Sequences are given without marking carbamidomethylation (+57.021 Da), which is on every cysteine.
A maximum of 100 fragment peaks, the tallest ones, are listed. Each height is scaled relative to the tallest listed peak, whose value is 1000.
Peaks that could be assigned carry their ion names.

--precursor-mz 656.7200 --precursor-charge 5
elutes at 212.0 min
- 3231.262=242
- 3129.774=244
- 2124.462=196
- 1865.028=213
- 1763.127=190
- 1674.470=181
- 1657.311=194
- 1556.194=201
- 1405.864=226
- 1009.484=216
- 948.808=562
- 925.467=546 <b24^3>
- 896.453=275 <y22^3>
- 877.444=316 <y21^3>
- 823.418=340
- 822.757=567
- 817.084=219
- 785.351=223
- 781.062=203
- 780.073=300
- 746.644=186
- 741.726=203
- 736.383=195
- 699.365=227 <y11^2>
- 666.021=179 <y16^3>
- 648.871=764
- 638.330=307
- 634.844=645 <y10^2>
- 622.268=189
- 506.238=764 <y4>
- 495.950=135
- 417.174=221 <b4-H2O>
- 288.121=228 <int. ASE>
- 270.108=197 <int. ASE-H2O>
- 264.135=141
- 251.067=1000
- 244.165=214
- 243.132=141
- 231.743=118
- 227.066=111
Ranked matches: {"FASEASGYQDN[Deamidated]IARLEEEIRHLKDEMAR": "30%", "FASEASGYQ[Deamidated]DNIARLEEEIRHLKDEMAR": "20%", "FASEASGYQDNIARLEEEIRHLKDEMAR as its M+1 isotope": "10%"}

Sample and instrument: Material from Homo sapiens was analysed. Sample details: material: colon mucosa biopsy (sigmoid); clinical group: ulcerative colitis (non-inflamed tissue); method: nanoLC C18, Q Exactive Plus, positive DDA, label-free. Protease: trypsin. Fragmentation type: HCD.